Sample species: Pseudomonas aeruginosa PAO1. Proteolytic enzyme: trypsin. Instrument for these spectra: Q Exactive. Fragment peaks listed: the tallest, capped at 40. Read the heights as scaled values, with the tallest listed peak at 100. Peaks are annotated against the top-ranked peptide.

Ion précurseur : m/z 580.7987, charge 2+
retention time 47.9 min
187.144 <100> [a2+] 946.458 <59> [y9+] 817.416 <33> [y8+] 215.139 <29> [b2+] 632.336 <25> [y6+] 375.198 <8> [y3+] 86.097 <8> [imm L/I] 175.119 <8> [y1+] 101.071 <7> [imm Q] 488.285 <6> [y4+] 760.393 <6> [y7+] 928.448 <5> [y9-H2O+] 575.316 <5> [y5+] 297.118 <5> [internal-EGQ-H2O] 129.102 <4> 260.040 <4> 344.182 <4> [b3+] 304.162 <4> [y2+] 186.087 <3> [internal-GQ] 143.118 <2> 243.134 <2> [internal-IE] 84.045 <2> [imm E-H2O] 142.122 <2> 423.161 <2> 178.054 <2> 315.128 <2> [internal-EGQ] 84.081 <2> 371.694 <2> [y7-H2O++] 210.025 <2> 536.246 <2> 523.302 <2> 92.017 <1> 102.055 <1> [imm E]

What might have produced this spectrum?
TIEGQGSLAER
Certainty: near certain
Other candidates: none

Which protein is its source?
GS catalytic domain-containing protein (ALP65_03404, A0A3M5EFU7), residues 2 to 12.